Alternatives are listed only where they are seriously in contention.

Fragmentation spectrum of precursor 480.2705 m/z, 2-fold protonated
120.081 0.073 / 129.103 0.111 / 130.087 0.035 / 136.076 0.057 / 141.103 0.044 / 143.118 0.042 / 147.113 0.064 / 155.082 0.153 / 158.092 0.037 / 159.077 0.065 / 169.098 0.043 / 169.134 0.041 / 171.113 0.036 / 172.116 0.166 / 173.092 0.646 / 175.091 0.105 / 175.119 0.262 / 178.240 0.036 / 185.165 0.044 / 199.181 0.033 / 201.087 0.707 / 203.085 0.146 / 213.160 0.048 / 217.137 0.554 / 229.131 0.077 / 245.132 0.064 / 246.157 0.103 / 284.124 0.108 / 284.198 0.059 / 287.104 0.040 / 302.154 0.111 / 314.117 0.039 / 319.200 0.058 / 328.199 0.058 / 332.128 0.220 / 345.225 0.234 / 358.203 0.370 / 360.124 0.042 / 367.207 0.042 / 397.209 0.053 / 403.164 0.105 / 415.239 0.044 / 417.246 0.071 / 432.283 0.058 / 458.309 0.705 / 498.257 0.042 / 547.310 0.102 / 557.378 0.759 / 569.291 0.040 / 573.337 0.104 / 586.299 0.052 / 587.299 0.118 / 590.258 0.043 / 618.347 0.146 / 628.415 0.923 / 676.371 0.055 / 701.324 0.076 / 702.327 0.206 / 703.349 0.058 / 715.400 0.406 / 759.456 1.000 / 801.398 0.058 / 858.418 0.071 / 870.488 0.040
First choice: AEMAVLVAR
Estimated confidence: near certain
Mods: none | Molecular formula: C41H74N12O12S | Precursor error: -0.6 ppm | Intensity explained: 62% | Cleavages seen: 7 of 8 | Order not shown by the fragments: A1-E2
Assignments: 143.118 = internal-AV-CO, 158.092 = y1-NH3, 171.113 = internal-AV, 173.092 = a2, 175.091 = internal-MA-CO, 175.119 = y1, 185.165 = internal-VL-CO, 201.087 = b2, 203.085 = internal-MA, 213.160 = internal-VL, 229.131 = y2-NH3, 246.157 = y2, 284.198 = internal-AVL, 302.154 = internal-MAV, 314.117 = b3-H2O, 328.199 = y3-NH3, 332.128 = b3, 345.225 = y3, 403.164 = b4, 415.239 = internal-MAVL, 458.309 = y4, 557.378 = y5, 628.415 = y6, 759.456 = y7, 870.488 = y8-H2O
Probable co-eluting peptide: MLPADLTAK, charge 2, m/z 480.27; its peaks: 147.113 = y1, 245.132 = b2, 319.200 = y3, 432.283 = y4, 547.310 = y5, 618.347 = y6, 715.400 = y7

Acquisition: Organism: Moorella thermoacetica ATCC 39073. Sample details: strain: ATCC 39073. The sample was digested using trypsin. Instrument: Orbitrap Fusion Lumos, HCD.